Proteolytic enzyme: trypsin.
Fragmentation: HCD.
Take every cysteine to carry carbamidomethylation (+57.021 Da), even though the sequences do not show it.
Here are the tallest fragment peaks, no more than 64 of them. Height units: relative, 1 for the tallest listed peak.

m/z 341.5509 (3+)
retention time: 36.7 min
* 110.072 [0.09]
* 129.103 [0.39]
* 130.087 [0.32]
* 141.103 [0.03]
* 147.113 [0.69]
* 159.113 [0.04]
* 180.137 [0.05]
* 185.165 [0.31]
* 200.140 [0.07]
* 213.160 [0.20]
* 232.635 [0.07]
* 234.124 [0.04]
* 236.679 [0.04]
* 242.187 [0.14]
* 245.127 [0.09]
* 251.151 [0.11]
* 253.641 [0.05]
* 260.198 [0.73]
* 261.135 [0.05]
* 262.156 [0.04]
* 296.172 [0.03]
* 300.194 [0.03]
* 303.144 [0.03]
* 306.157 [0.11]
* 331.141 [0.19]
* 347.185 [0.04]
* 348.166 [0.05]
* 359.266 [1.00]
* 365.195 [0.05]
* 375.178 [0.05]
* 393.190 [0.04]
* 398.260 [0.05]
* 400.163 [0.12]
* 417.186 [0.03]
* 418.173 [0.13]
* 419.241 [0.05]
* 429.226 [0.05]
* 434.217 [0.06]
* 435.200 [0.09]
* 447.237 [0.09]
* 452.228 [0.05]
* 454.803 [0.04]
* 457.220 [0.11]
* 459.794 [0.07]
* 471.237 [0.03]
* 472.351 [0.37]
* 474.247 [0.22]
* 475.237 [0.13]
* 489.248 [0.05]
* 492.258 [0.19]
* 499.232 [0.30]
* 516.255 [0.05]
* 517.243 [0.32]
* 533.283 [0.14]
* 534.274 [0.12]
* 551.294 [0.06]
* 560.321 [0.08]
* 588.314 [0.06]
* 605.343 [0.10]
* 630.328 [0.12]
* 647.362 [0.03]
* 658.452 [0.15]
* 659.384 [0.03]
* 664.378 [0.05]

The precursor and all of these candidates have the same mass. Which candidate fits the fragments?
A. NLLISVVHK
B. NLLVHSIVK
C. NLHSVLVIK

Pick C, NLHSVLVIK. In terms of matched b and y ions, the counts are 3 for A, 6 for B and 13 for C.

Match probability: 99%
Fragment matches:
359.27: y3
260.20: y2
147.11: y1
129.10: y1-H2O
472.35: y4
130.09: y1-NH3
185.17: internal-VL-CO
213.16: internal-VL
658.45: y6
533.28: b5-H2O
242.19: y2-H2O
534.27: b5-NH3
251.15: internal-LH
435.20: b4-NH3
110.07: Imm-H
200.14: a2
434.22: b4-H2O
551.29: b5
452.23: b4
398.26: y7^2+
348.17: b3-NH3
365.20: b3
664.38: b6
180.14: y3^2+
236.68: y4^2+
454.80: y8^2+
347.19: b3-H2O
300.19: internal-SVL